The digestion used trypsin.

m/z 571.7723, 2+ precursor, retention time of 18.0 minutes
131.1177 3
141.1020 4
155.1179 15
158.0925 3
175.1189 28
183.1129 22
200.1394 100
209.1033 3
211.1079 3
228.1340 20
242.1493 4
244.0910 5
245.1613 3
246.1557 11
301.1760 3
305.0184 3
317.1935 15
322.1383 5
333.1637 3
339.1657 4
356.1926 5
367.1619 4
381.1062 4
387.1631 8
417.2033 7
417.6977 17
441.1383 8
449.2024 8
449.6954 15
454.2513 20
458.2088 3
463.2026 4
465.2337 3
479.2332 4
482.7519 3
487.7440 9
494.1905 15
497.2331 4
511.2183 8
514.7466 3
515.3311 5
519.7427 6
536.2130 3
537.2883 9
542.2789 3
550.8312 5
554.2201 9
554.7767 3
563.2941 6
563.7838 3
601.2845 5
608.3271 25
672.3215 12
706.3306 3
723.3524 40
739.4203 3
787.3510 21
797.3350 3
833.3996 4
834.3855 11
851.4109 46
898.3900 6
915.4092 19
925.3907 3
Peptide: NLQDAM[+15.9949]HAAR, confident, 99%
Molecular formula: C45H75N17O16S; Intensity explained: 66%; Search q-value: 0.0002; From protein: T-complex protein 1 subunit gamma (PTSG_06459, F2UFV4); Residues: 383-392; Precursor neutral mass: 1141.530 Da; Stretches of unproven order: none
Peaks accounted for: y1-NH3 = 158.0925, y1 = 175.1189, a2 = 200.1394, int. HA = 209.1033, b2-NH3 = 211.1079, b2 = 228.1340, int. LQ = 242.1493, int. QD = 244.0910, y2 = 246.1557, y3 = 317.1935, b3-NH3 = 339.1657, b3 = 356.1926, b8^2 = 449.2024, y8-NH3^2 = 449.6954, y4 = 454.2513, y8^2 = 458.2088, y9-CH4SO^2 = 482.7519, y9^2 = 514.7466, y5-CH4SO = 537.2883, y5 = 601.2845, y6-CH4SO = 608.3271, y6 = 672.3215, y7-CH4SO = 723.3524, y7 = 787.3510, y8-CH4SO = 851.4109, y8-NH3 = 898.3900, y8 = 915.4092